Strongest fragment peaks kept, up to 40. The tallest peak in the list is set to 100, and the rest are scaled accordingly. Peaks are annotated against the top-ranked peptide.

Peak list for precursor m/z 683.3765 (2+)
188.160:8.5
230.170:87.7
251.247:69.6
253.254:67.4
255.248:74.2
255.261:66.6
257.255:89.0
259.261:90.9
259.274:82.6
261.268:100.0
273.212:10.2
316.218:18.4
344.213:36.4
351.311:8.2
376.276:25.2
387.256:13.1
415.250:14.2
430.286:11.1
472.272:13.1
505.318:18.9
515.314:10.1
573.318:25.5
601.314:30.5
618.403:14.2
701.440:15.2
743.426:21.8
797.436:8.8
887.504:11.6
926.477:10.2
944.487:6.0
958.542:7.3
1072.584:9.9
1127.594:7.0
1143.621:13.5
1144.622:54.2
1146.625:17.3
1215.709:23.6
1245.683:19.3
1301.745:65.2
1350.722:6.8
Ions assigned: 230.170 -> intact tag, 344.213 -> b1, 601.314 -> b4, 573.318 -> a4, 376.276 -> y1, 505.318 -> y2, 316.218 -> a1, 701.440 -> y4-CH4SO, 618.403 -> y3, 415.250 -> b2, 387.256 -> a2, 472.272 -> b3, 887.504 -> y6-CH4SO, 926.477 -> b7-CH4SO, 797.436 -> b6-CH4SO, 958.542 -> y7-CH4SO
Plausible peptides:
- (tmt)-NAGEM(ox)IEK(tmt) - 90%
Molecular formula: C52[13C]8H102N12[15N]2O19S | Intensity explained: 27% | From protein: ATP synthase subunit gamma (MGAL_10B036546, A0A8B6GU32) | Protein positions: 255-262 | Neutral mass: 1364.738 Da | Residues whose order the peaks leave open: none

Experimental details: Sample: Mytilus galloprovincialis. Sample conditions: material: oocytes; multiplexed conditions: seawater control, DMSO 1.5 M, ethylene glycol 1.5 M, each cryoprotectant with flash freezing or monitored slow freezing; fraction: 3. enzyme=trypsin. The mass spectrometer used for acquisition was LTQ Orbitrap Elite.